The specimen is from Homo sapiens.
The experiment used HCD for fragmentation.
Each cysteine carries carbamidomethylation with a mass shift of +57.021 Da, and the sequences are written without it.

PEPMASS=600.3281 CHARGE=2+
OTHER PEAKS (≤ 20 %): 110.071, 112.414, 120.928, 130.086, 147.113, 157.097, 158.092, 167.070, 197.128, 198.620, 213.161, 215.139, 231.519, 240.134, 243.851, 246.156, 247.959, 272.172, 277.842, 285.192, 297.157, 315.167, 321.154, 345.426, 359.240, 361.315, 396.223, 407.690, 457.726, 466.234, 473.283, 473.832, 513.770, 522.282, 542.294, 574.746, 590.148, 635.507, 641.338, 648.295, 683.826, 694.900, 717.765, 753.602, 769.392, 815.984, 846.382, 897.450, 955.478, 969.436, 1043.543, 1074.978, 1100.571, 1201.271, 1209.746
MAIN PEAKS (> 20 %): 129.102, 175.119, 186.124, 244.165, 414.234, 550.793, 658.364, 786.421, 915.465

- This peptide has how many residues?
  Its length is 11 residues.

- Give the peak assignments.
  129.10 = a2; 157.10 = b2; 158.09 = y1-NH3; 175.12 = y1; 186.12 = GK internal; 246.16 = y2; 285.19 = b3; 297.16 = GKE-H2O internal; 315.17 = GKE internal; 359.24 = y3; 396.22 = b4-H2O; 414.23 = b4; 473.28 = y4; 513.77 = y9-NH3++; 522.28 = y9++; 542.29 = b5; 550.79 = y10++; 641.34 = y6-NH3; 658.36 = y6; 769.39 = y7-NH3; 786.42 = y7; 897.45 = y8-H2O; 915.47 = y8; 1100.57 = y10

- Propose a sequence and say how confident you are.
  1. VGKEQGQNLAR	99%